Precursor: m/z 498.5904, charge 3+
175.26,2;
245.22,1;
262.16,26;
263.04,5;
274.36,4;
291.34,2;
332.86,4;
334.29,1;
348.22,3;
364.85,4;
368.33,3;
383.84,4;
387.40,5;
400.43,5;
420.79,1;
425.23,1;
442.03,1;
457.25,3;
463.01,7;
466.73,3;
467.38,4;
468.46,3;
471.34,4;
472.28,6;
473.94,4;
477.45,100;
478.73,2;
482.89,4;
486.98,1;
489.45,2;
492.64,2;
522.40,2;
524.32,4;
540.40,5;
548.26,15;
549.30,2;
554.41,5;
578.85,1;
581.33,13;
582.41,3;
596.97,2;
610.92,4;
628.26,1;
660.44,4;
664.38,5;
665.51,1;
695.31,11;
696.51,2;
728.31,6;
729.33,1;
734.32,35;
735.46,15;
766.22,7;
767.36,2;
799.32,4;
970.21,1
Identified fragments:
| m/z | ion |
|---|---|
| 477.45 | b2 |
| 548.26 | b3 |
| 581.33 | y5 |
| 695.31 | b4 |
| 766.22 | b5 |
| 728.31 | y6 |
| 554.41 | b8(2+) |
| 400.43 | y7(2+) |
| 387.40 | y3 |
| 610.92 | b9(2+) |
| 660.44 | b10(2+) |
| 799.32 | y7 |
| 473.94 | y8(2+) |
| 524.32 | y4 |
| 364.85 | y6(2+) |
| 274.36 | y2 |
| 383.84 | b5(2+) |
| 457.25 | b6(2+) |
| 582.41 | y5 iso1 |
| 175.26 | y1 |
| 291.34 | y5(2+) |
| 549.30 | b3 iso1 |
| 767.36 | b5 iso1 |
| 696.51 | b4 iso1 |
| 729.33 | y6 iso1 |
Top candidate: (tmt)-SC(cam)AFAM(ox)GHLVR [firm]
PTMs: a TMT 6/10/11-plex tag on the N-terminus, carbamidomethylation on C2 and oxidation on M6; Elemental formula: C61[13C]4H105N18[15N]O17S2; Calculated mass: 1492.7482 Da; Error: +0.8 ppm; Bond coverage: 9 of 10; Protein's organism: Homo sapiens

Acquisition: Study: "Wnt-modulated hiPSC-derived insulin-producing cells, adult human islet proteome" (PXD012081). Sample species: Homo sapiens. Digestion enzyme: trypsin. MS instrument: Orbitrap Fusion | fragmentation: CID. The fragment scans are low resolution (about ±0.5 m/z).